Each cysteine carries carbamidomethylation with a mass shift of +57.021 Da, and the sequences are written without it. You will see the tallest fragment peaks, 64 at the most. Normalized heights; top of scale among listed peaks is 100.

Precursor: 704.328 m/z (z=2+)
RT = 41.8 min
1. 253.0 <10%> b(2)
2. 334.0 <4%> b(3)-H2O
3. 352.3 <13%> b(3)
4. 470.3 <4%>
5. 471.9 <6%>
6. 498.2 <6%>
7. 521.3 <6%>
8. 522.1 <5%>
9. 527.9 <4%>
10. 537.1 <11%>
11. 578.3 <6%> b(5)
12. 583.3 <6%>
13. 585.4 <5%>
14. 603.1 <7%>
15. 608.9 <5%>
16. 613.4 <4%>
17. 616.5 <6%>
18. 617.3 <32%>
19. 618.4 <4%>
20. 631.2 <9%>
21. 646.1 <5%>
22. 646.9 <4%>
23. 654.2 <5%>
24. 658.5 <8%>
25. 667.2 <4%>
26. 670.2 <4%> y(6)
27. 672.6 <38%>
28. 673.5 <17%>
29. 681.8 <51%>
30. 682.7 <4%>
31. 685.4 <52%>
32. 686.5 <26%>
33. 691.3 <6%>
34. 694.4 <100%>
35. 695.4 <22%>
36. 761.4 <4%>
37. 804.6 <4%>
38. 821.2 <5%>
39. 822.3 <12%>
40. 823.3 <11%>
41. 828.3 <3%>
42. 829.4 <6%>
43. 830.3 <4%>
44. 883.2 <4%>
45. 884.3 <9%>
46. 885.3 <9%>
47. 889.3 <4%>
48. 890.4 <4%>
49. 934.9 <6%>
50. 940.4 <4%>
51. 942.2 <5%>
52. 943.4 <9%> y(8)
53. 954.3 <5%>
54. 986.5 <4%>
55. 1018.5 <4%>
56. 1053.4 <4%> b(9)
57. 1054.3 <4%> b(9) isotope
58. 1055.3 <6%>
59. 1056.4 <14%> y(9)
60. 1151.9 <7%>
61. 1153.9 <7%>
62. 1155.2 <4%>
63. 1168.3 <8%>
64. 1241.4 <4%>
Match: DHVLLCEGEDSK[+6.0201], 90%
Molecular formula: C51[13C]6H92N16O23S | Calculated mass: 1406.6443 Da | Cleavages seen: 6 of 11 | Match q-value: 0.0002 | Order not shown by the fragments: D1-H2, E7-E9, D10-K12

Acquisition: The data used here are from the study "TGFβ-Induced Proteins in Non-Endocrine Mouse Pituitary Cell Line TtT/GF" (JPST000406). The sample is from Mus musculus. Recorded for this sample: strain: TtT/GF; material: cultured cells; silac mix: vehicle (light) and TGFβ (heavy); fraction: fraction 3. The proteins had been digested by trypsin. Instrument | LTQ Orbitrap. Fragment masses are of low resolution, good to about 0.5 m/z.